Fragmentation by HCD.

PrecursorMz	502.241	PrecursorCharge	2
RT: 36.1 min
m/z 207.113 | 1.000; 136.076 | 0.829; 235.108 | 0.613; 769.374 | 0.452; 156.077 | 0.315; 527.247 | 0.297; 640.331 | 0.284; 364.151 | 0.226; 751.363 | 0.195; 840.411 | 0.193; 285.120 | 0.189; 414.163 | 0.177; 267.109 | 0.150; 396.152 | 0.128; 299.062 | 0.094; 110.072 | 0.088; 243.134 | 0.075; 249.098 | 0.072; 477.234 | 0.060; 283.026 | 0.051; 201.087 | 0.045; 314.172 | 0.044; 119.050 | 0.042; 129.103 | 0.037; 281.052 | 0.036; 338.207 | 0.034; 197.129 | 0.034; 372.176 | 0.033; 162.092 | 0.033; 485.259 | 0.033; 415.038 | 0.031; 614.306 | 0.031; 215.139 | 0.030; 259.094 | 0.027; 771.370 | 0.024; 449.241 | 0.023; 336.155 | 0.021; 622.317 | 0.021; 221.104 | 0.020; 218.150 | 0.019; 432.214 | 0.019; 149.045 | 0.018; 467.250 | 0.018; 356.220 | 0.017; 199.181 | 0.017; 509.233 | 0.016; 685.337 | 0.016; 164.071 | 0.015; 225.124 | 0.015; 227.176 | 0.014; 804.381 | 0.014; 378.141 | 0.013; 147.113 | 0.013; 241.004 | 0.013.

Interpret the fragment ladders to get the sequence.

The neutral mass is 1002.467 Da for the 2+ precursor at m/z 502.241.

y ladder, read from the C-terminal end, beginning with water plus a proton (19.018):
y1 156.077: +137.059 = H
y2 285.120: +129.043 = E
y3 414.163: +129.043 = E
y4 527.247: +113.084 = L/I
y5 640.331: +113.084 = L/I
y6 769.374: +129.043 = E
y7 840.411: +71.037 = A
Step from the last y ion to MH+: 163.06 = Y

Start at 1.007 (a proton) and follow the b series from the N-terminus:
b2 235.108: +234.101 = a gap that fits A + Y, or F + S, or H + P (order open)
b3 364.151: +129.043 = E
b4 477.234: +113.083 = L/I

The peptide matched here is YAELLEEH; its mass is calculated as 1002.466 Da. The steps do not tell L from I, so the letters chosen there are not shown by the ladders.

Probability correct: 0.99
What each peak is: 110.072 immonium H, 136.076 immonium Y, 156.077 y(1)+, 199.181 internal LL-CO, 201.087 internal AE, 207.113 a(2)+, 215.139 internal EL-CO, 225.124 internal EL-H2O, 227.176 internal LL, 235.108 b(2)+, 243.134 internal EL, 259.094 internal EE, 267.109 y(2)-H2O+, 285.120 y(2)+, 314.172 internal AEL, 336.155 a(3)+, 338.207 internal ELL-H2O, 356.220 internal ELL, 364.151 b(3)+, 372.176 internal LEE, 396.152 y(3)-H2O+, 414.163 y(3)+, 449.241 a(4)+, 477.234 b(4)+, 485.259 internal ELLE, 509.233 y(4)-H2O+, 527.247 y(4)+, 622.317 y(5)-H2O+, 640.331 y(5)+, 751.363 y(6)-H2O+, 769.374 y(6)+, 840.411 y(7)+